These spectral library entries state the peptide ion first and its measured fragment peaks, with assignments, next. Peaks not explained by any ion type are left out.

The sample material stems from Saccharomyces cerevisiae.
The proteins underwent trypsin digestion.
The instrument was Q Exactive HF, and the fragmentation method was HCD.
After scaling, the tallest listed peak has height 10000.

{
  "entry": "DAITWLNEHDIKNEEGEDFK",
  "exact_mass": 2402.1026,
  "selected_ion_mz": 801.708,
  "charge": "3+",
  "msms": [[110.072, 2253, "immonium H"], [120.081, 3274, "immonium F"], [129.102, 8911, "y1-18"], [130.086, 1615, "y1-17"], [147.113, 3730, "y1"], [159.076, 6006, "a2"], [159.092, 3850, "immonium W"], [187.071, 7422, "b2"], [187.144, 1344, "internal-IT-28"], [197.129, 1576, "internal-IT-18"], [215.139, 2949, "internal-IT"], [260.139, 2827, "internal-TW-28"], [272.164, 1716, "a3"], [277.154, 1945, "y2-17"], [288.134, 3743, "internal-TW"], [294.181, 10000, "y2"], [300.155, 3982, "b3"], [383.193, 2754, "b4-18"], [401.204, 3162, "b4"], [409.209, 1909, "y3"], [496.179, 1019, "internal-NEHD"], [569.271, 1246, "b5-18"], [595.271, 2397, "y5"], [724.314, 1295, "y6"], [730.839, 1549, "y12(2+)"], [795.349, 1471, "y13(2+)"], [852.377, 3223, "y14(2+)"], [853.365, 1436, "y7"], [908.923, 4148, "y15(2+)"], [967.403, 2299, "y8"], [1001.962, 3518, "y16(2+)"], [1052.484, 4749, "y17(2+)"], [1095.500, 1813, "y9"], [1208.579, 1759, "y10"], [1323.602, 1036, "y11"]]
}
Certainty: 99%